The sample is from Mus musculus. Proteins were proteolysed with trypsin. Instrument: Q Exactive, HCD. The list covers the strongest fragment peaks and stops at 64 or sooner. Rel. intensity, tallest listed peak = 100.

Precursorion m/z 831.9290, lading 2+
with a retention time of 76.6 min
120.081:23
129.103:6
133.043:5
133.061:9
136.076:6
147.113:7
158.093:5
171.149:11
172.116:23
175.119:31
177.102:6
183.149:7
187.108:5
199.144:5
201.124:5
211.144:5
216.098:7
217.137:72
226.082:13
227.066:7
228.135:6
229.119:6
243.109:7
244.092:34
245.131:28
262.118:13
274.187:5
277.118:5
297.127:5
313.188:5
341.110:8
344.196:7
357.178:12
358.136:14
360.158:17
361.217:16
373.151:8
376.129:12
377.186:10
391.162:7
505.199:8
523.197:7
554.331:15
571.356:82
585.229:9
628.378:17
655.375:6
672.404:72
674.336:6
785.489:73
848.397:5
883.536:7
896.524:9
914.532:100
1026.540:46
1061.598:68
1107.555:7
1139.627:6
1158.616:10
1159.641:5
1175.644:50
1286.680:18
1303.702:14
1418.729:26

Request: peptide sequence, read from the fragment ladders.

The precursor's neutral mass is 1661.843 Da, given m/z 831.9290 and charge 2+.

Starting from water plus a proton (19.018), the y series reads from the C-terminus:
y1 175.119: +156.101 = R
y2 274.187: +99.068 = V
y3 361.217: +87.030 = S
y5 571.356: +210.139 = maybe L/I + P; order not shown
y6 672.404: +101.048 = T
y7 785.489: +113.085 = L/I
y8 914.532: +129.043 = E
y9 1061.598: +147.066 = F
y10 1175.644: +114.046 = N
y11 1303.702: +128.058 = Q
y12 1418.729: +115.027 = D
Going from the last y ion to the whole peptide (MH+): 244.12 = maybe F + P, or L/I + M; order not shown

b ladder from the N-terminus, baseline proton = 1.007:
b2 245.131: +244.124 = maybe F + P, or L/I + M; order not shown
b3 360.158: +115.027 = D

Result: {244.124}DQNFELT{210.139}SVR, incomplete where a mass is shown. Read L as L or I.

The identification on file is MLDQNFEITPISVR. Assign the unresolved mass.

244.124 = ML (calculated 244.125)
210.139 = PI (calculated 210.137)
Its calculated mass is 1661.845 Da, and the precursor gives 1661.843.

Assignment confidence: 99%
Peak annotations: {"120.081": "F immonium", "158.093": "y1-NH3", "175.119": "y1", "183.149": "PI-CO internal", "187.108": "SV internal", "201.124": "IS internal", "211.144": "PI internal", "216.098": "DQ-CO internal", "217.137": "a2", "229.119": "LD internal", "243.109": "QN internal", "244.092": "DQ internal", "245.131": "b2", "262.118": "NF internal", "274.187": "y2", "277.118": "FE internal", "344.196": "y3-NH3", "357.178": "LDQ internal", "358.136": "DQN internal", "360.158": "b3", "361.217": "y3", "373.151": "NFE-H2O internal", "391.162": "NFE internal", "554.331": "y5-NH3", "571.356": "y5", "585.229": "b5-NH3", "655.375": "y6-NH3", "672.404": "y6", "785.489": "y7", "896.524": "y8-H2O", "914.532": "y8", "1061.598": "y9", "1158.616": "y10-NH3", "1175.644": "y10", "1286.680": "y11-NH3", "1303.702": "y11", "1418.729": "y12"}